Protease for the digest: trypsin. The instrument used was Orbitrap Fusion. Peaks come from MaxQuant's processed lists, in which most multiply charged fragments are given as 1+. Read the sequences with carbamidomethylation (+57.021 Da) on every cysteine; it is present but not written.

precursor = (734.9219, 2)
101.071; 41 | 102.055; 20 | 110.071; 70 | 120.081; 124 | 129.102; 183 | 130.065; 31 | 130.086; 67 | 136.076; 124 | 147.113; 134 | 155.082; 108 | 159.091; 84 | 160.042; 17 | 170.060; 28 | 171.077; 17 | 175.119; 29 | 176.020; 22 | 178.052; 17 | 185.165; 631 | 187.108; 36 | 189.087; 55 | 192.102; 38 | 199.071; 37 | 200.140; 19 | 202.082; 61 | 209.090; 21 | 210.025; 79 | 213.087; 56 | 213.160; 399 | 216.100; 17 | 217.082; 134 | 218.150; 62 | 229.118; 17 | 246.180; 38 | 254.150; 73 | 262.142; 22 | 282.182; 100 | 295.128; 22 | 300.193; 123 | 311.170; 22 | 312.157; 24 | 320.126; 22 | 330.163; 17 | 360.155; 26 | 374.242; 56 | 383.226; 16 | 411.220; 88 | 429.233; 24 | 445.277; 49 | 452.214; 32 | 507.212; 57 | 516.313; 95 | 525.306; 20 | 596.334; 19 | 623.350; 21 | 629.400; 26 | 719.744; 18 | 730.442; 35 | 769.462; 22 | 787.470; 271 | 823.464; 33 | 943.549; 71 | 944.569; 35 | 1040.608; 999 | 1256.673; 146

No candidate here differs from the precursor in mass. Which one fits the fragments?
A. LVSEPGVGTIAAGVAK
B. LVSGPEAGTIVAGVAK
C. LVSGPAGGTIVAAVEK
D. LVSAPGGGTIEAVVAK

The answer is A. Looking at matched b and y ions, we get 14 for A, 7 for B, 5 for C and 6 for D.

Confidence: secure
Assigned peaks:
147.113  y1
218.150  y2
374.242  y4
445.277  y5
516.313  y6
629.400  y7
730.442  y8
787.470  y9
943.549  y11
1040.608  y12
1256.673  y14
213.160  b2
300.193  b3
429.233  b4
129.102  y1-H2O
130.086  y1-NH3
200.140  y2-H2O
769.462  y9-H2O
282.182  b3-H2O
411.220  b4-H2O
185.165  a2
155.082  internal PG
187.108  internal VS
189.087  internal SE-CO
199.071  internal SE-H2O
217.082  internal SE
254.150  internal PGV
311.170  internal PGVG
525.306  internal PGVGTI
102.055  imm. E